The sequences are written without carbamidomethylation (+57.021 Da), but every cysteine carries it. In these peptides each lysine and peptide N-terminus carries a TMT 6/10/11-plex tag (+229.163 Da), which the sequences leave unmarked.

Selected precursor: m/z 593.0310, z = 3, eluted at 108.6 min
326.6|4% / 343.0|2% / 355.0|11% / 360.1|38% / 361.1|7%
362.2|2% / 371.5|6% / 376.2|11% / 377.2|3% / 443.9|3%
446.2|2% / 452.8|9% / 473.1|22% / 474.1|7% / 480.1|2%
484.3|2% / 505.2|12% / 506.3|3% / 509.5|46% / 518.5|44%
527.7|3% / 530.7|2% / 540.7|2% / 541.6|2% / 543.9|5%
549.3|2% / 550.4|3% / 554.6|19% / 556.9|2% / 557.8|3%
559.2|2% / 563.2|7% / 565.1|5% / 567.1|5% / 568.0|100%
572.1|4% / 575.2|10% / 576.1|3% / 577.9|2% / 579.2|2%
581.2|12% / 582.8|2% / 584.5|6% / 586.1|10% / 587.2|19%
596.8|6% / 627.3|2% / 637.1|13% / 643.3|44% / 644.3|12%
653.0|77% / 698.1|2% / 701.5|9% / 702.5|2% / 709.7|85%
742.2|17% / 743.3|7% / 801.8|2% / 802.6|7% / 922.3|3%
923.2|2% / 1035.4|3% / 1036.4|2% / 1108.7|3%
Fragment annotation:
| m/z | ion |
|---|---|
| 360.1 | y3 |
| 473.1 | y4 |
| 586.1 | y5 |
| 643.3 | y6 |
| 742.2 | y7 |
| 922.3 | b6 |
| 1035.4 | b7 |
| 518.5 | b7 2+ |
| 568.0 | b8 2+ |
| 653.0 | b10 2+ |
| 709.7 | b11 2+ |
| 509.5 | b7-H2O 2+ |
| 361.1 | y3 isotope |
| 474.1 | y4 isotope |
| 644.3 | y6 isotope |
| 743.3 | y7 isotope |
Best match: LTIYTTLVGLLNAR 99%
Modified residues: only the fixed ones | Molecular formula: C79[13C]4H142N19[15N]O22 | Monoisotopic mass: 1776.0712 Da | Share of listed intensity explained: 68% | Bonds covered: 6 of 13 | Protein's organism: Mus musculus | Stretches of unproven order: L1-T6, N12-R14

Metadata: The sample comes from Mus musculus. Protease for the digest: trypsin. Fragmented using CID. Fragment tolerance: 0.5 m/z.